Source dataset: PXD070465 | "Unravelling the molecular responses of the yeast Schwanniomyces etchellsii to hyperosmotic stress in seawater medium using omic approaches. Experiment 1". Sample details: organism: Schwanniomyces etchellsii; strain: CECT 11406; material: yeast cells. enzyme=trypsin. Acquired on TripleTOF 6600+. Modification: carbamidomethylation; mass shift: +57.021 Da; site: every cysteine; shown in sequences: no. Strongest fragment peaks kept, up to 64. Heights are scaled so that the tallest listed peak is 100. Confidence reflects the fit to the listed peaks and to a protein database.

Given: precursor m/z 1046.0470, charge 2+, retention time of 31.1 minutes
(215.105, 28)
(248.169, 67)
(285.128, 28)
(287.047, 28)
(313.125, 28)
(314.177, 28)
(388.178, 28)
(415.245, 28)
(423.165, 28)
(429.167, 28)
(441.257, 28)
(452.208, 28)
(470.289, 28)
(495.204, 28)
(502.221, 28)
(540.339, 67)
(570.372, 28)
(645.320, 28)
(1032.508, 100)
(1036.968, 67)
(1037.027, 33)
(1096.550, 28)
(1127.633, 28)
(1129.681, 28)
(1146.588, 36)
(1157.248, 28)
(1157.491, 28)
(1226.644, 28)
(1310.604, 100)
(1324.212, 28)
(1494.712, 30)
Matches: {"LVDVLLQYDSPVGTDDLTK": 0.60}
Measured neutral mass: 2090.079 Da
Interpreted peaks:
b5	540.339
y10	1032.508
parent-H2O++	1037.027
b10	1146.588
b11-NH3	1226.644
y12	1310.604